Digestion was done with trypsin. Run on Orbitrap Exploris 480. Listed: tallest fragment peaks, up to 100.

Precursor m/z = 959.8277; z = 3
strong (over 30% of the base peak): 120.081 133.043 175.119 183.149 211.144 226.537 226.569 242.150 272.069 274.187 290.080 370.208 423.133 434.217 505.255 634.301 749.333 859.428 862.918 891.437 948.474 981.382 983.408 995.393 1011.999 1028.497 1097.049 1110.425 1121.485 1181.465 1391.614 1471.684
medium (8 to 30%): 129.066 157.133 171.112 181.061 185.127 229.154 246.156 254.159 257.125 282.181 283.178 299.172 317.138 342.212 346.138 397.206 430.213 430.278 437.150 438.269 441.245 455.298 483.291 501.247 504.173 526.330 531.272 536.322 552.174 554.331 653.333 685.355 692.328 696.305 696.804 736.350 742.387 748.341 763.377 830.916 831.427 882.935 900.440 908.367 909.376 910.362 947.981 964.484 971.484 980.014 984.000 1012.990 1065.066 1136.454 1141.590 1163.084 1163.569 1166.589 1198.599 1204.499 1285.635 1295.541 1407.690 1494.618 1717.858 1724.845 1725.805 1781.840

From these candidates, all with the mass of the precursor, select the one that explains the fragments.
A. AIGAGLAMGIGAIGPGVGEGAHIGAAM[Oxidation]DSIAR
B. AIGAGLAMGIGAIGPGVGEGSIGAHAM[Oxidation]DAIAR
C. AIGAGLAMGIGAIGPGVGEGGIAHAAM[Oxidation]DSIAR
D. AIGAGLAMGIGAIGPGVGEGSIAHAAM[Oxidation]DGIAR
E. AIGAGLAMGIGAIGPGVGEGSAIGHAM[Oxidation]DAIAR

B, peptide AIGAGLAMGIGAIGPGVGEGSIGAHAM[Oxidation]DAIAR.

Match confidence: confident
What each peak is:
157.133 a2+
175.119 y1+
185.127 b2+
242.150 b3+
246.156 y2+
299.172 internal-IGAG
342.212 y3-NH3+
370.208 b5+
430.278 y4+
455.298 a6+
483.291 b6+
526.330 a7+
536.322 b7-H2O+
554.331 b7+
692.328 y6+
736.350 y15++
742.387 b9+
763.377 y7+
859.428 y19-CH4SO++
862.918 y18++
882.935 y19-NH3++
891.437 y19++
900.440 y8+
947.981 y20++
971.484 y9+
1011.999 y22++
1028.497 y10+
1097.049 y24++
1141.590 y11+
1285.635 y13+
1407.690 y15-CH4SO+
1471.684 y15+
1717.858 y19-CH4SO+
1724.845 y18+
1781.840 y19+